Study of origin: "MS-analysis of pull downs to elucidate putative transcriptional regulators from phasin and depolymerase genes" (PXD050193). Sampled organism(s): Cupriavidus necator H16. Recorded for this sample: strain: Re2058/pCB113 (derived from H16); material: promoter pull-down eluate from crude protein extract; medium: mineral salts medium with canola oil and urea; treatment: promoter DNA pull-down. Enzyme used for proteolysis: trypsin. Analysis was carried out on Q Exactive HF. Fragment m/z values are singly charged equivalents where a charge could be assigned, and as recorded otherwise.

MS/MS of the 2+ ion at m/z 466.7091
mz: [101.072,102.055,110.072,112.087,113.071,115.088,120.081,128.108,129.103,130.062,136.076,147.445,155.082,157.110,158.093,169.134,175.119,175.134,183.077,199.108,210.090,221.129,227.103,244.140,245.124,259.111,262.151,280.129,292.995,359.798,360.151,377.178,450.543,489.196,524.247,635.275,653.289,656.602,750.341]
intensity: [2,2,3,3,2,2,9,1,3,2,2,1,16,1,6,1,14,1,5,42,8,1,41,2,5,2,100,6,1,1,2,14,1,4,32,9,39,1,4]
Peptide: [Gln->pyro-Glu]-QAPEFDSR [secure]
PTMs: cyclisation to pyroglutamate on the N-terminus | Formula: C40H57N11O15 | Calculated mass: 931.4036 Da | Precursor mass error: +0.1 ppm | Backbone bonds with an ion: 6 of 7 | Protein match: NYN domain-containing protein (H16_A3546, Q0K5W6) | Protein positions: 211-218 | Order not fixed by the main ion series: Q1-A2
Ion assignments: 101.07 (Q immonium) | 102.06 (E immonium) | 112.09 (R-NH3 immonium) | 120.08 (F immonium) | 155.08 (a2) | 157.11 (y1-H2O) | 158.09 (y1-NH3) | 175.12 (y1) | 183.08 (b2) | 199.11 (internal PE-CO) | 227.10 (internal PE) | 244.14 (y2-H2O) | 245.12 (y2-NH3) | 262.15 (y2) | 280.13 (b3) | 360.15 (y3-NH3) | 377.18 (y3) | 489.20 (internal PEFD) | 524.25 (y4) | 635.28 (y5-H2O) | 653.29 (y5) | 750.34 (y6)